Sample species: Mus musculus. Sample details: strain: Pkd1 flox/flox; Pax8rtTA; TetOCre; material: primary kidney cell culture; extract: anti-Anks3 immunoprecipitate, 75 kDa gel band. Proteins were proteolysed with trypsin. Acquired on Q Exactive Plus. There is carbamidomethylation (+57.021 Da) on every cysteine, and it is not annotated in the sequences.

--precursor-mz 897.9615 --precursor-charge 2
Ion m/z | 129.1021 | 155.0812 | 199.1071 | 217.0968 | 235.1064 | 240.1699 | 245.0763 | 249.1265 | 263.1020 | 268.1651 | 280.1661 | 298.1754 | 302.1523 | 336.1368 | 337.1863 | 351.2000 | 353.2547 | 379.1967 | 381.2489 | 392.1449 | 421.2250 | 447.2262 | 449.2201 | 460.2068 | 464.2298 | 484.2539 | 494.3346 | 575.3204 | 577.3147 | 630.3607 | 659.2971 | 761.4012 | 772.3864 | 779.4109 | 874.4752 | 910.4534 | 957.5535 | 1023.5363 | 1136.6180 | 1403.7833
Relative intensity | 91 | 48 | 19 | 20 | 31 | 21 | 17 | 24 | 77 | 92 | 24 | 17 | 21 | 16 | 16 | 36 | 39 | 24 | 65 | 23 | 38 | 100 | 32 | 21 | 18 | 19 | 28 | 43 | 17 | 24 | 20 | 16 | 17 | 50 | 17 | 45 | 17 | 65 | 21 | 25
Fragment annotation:
- 249.1265: y2
- 447.2262: y4
- 575.3204: y5
- 779.4109: y7
- 910.4534: y8
- 1023.5363: y9
- 1136.6180: y10
- 1403.7833: y13
- 263.1020: b2
- 392.1449: b3
- 659.2971: b6
- 772.3864: b7
- 761.4012: y7-H2O
- 235.1064: a2
- 155.0812: internal-PG
- 199.1071: internal-PT
- 245.0763: internal-DE
- 268.1651: internal-PGL
- 280.1661: internal-PTV-H2O
- 298.1754: internal-PTV
- 302.1523: internal-LMG
- 336.1368: internal-MGF
- 381.2489: internal-PGLI
- 449.2201: internal-LMGF
- 464.2298: internal-MGFK
- 494.3346: internal-PGLIL
Peptide: FDEPGLILMGFKPTVM (confidence 0.99)
Molecular formula: C84H131N17O22S2 | Theoretical neutral mass: 1793.9096 Da | Intensity explained: 71% | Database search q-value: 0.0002 | Source protein: X-ray repair cross-complementing protein 6 (Xrcc6, P23475) | Position in protein: 338-353 | Cleavage: one end was not made by the enzyme